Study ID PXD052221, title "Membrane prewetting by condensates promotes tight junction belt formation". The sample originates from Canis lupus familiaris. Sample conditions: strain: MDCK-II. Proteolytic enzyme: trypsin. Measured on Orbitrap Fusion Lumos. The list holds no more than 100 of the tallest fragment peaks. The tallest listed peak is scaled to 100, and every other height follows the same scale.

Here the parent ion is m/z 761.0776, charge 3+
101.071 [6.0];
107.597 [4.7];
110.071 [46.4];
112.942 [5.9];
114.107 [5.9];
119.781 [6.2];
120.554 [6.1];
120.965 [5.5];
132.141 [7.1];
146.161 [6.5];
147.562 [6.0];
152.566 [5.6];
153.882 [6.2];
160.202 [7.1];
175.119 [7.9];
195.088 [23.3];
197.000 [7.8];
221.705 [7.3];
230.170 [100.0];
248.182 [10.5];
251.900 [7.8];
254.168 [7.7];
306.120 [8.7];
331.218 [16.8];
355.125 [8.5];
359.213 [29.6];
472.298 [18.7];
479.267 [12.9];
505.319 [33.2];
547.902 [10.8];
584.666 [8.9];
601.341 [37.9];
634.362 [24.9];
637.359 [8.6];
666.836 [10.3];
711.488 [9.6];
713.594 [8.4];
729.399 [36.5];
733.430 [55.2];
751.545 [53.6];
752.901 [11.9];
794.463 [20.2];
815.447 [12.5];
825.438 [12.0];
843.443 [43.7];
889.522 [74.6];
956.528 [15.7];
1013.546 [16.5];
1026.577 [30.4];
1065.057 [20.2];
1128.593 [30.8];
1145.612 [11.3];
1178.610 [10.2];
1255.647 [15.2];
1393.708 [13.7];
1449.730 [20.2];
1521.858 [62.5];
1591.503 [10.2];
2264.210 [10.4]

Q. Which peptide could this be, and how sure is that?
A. [TMT6plex]-ELEQNLGNQHGVVEEK[TMT6plex]
Certainty: high
Other contenders: n/a

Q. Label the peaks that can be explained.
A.
505.319 y2
634.362 y3
733.430 y4
889.522 y6
1026.577 y7
359.213 b1
472.298 b2
601.341 b3
729.399 b4
843.443 b5
956.528 b6
1013.546 b7
1255.647 b9
1449.730 b11
825.438 b5-H2O
331.218 a1
815.447 a5
195.088 int(HG)
101.071 Q immonium
110.071 H immonium
230.170 whole tag

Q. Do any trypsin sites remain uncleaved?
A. No, none.